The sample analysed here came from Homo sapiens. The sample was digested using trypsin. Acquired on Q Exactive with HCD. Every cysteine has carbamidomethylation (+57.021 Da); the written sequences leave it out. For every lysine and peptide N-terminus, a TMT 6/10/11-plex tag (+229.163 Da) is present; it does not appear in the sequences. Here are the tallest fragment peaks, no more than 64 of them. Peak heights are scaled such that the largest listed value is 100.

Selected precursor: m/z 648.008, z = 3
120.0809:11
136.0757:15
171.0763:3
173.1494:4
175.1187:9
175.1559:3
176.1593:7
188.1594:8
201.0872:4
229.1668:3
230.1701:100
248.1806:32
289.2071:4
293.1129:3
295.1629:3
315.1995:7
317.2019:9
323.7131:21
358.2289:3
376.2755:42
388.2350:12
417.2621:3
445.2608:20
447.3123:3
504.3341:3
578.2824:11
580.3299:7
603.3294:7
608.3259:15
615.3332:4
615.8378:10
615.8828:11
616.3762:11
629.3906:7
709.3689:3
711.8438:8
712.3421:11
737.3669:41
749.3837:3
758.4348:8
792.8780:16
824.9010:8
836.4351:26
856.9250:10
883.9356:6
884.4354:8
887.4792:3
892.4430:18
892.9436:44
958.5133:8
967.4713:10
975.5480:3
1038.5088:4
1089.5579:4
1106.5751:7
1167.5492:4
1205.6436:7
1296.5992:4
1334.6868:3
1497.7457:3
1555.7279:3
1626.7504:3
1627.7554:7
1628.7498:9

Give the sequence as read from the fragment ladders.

With a charge of 3+, the precursor at m/z 648.008 amounts to 1941.002 Da as a neutral molecule.

With water plus a proton (19.018) as the starting point, the y ladder from the C-terminus reads:
y1 376.2755: +357.2577 = K(+229.16)
y(n) 975.5480: +599.2725 = an unread stretch
y(n) 1106.5751: +131.0271 = M
y(n) 1205.6436: +99.0685 = V
y(n) 1334.6868: +129.0432 = E
y(n) 1497.7457: +163.0589 = Y
Last y ion to MH+: 444.26 = possibly N + T, or Q + S, after taking off the terminal +229.16

b ions read from the N-terminal end; the starting point is a proton (1.007):
b1 317.2019: +316.1946 = S with the terminal +229.16
b2 445.2608: +128.0589 = Q
b3 608.3259: +163.0651 = Y
b4 737.3669: +129.0410 = E
b5 836.4351: +99.0682 = V
b6 967.4713: +131.0362 = M
b7 1038.5088: +71.0375 = A
b8 1167.5492: +129.0404 = E
b9 1296.5992: +129.0500 = possibly E
Subtract the last b ion from the whole peptide (MH+, less water): 627.40 = an unread stretch

From b 1296.5992, y 376.2755 and the neutral mass: 270.14 = possibly N + R

The steps fix SQYEVMAE[gap 129.0500][gap 270.14]K, where a mass stands for residues that they leave open.

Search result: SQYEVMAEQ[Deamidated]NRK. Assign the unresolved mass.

Gap 129.0500 -> Q[Deamidated] (129.043)
Gap 270.14 -> NR (270.144)
Its calculated mass is 1941.003 Da, and the precursor gives 1941.002.

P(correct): 98%
Fragment annotation: [(136.0757, "imm(Y)"), (201.0872, "AE internal"), (230.1701, "tag ion"), (289.2071, "a1"), (293.1129, "YE internal"), (315.1995, "y3-NH3^2+"), (317.2019, "b1"), (323.7131, "y3^2+"), (376.2755, "y1"), (388.2350, "y4^2+"), (417.2621, "a2"), (445.2608, "b2"), (580.3299, "a3"), (603.3294, "y8^2+"), (608.3259, "b3"), (629.3906, "y3-NH3"), (709.3689, "a4"), (737.3669, "b4"), (749.3837, "y10^2+"), (758.4348, "y4-NH3"), (836.4351, "b5"), (887.4792, "y5-NH3"), (958.5133, "y6-NH3"), (967.4713, "b6"), (975.5480, "y6"), (1038.5088, "b7"), (1089.5579, "y7-NH3"), (1106.5751, "y7"), (1167.5492, "b8"), (1205.6436, "y8"), (1296.5992, "b9"), (1334.6868, "y9"), (1497.7457, "y10")]